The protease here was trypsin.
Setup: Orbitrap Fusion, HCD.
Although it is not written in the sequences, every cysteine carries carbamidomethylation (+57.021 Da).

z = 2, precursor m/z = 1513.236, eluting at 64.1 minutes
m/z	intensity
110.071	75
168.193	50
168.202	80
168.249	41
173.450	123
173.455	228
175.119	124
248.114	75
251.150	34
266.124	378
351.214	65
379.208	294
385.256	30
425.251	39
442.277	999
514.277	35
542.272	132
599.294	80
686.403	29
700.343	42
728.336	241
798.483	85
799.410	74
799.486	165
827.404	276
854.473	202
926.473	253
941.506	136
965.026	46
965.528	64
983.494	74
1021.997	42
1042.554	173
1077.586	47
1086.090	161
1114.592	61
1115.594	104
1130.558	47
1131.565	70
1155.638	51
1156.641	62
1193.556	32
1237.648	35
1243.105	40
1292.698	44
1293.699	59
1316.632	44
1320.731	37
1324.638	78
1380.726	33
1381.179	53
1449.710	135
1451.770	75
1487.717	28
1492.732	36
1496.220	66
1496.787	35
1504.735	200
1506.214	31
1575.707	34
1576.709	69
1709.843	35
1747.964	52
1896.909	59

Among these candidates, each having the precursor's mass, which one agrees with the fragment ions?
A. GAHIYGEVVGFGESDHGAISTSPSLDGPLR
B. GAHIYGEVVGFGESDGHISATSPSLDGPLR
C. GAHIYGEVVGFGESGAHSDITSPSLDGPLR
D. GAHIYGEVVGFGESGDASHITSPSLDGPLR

The answer is D. Matches among the b and y ions: 19 for A, 19 for B, 19 for C and 21 for D.

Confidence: 0.99
Peak labels: y4 at 442.277 | b3 at 266.124 | b4 at 379.208 | b8 at 827.404 | b9 at 926.473 | b7 at 728.336 | y8 at 854.473 | parent-NH3 2+ at 1504.735 | y10 at 1042.554 | y9 at 941.506 | b5 at 542.272 | y1 at 175.119 | b6 at 599.294 | b3-H2O at 248.114 | imm(H) at 110.071 | a8 at 799.410 | b10 at 983.494 | a4 at 351.214 | y11 isotope at 1156.641 | y12 isotope at 1293.699 | y11 at 1155.638 | b11 at 1130.558 | b13 at 1316.632 | y12 at 1292.698 | y20 2+ at 1021.997 | a7 at 700.343 | y4-NH3 at 425.251 | y17 at 1709.843 | a5 at 514.277 | internal HI at 251.150 | b16 at 1575.707 | y3 at 385.256